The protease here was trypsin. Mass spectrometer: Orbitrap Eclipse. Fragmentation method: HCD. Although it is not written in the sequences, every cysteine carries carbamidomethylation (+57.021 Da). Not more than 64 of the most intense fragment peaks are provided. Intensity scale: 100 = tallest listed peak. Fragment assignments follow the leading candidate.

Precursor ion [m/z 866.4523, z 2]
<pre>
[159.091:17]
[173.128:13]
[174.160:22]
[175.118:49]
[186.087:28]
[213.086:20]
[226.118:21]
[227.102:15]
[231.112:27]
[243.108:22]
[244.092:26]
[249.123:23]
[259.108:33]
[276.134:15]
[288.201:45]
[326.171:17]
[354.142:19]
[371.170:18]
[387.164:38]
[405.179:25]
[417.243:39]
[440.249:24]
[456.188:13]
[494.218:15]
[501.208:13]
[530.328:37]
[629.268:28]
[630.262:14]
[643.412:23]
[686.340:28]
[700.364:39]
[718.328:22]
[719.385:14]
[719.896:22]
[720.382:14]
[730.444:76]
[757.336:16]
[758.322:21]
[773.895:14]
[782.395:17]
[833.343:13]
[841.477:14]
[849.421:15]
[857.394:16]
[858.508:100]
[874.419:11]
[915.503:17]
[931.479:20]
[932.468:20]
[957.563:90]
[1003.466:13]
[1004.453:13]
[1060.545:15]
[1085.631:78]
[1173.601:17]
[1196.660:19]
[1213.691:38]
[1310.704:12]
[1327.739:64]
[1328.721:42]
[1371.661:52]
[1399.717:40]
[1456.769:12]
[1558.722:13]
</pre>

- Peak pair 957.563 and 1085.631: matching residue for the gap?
  The two peaks differ by 128.068; this matches glutamine (Q), residue mass 128.059.

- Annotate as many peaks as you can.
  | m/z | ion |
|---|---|
| 175.118 | y1 |
| 288.201 | y2 |
| 417.243 | y3 |
| 530.328 | y4 |
| 643.412 | y5 |
| 730.444 | y6 |
| 858.508 | y7 |
| 957.563 | y8 |
| 1085.631 | y9 |
| 1213.691 | y10 |
| 1327.739 | y11 |
| 405.179 | b3 |
| 874.419 | b7 |
| 841.477 | y7-NH3 |
| 1196.660 | y10-NH3 |
| 1310.704 | y11-NH3 |
| 719.385 | y12-H2O 2+ |
| 719.896 | y12-NH3 2+ |
| 259.108 | b2-H2O |
| 387.164 | b3-H2O |
| 501.208 | b4-H2O |
| 629.268 | b5-H2O |
| 630.262 | b5-NH3 |
| 757.336 | b6-H2O |
| 758.322 | b6-NH3 |
| 857.394 | b7-NH3 |
| 249.123 | a2 |
| 243.108 | int. QN |
| 276.134 | int. FQ |

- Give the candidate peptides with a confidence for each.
  1. EFQNQQVQSLLELR: 0.99

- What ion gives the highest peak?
  The identity of the m/z 858.508 peak is y7: the last 7 residues (QSLLELR), charge 1+.

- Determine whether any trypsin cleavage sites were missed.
  Missed cleavages: none.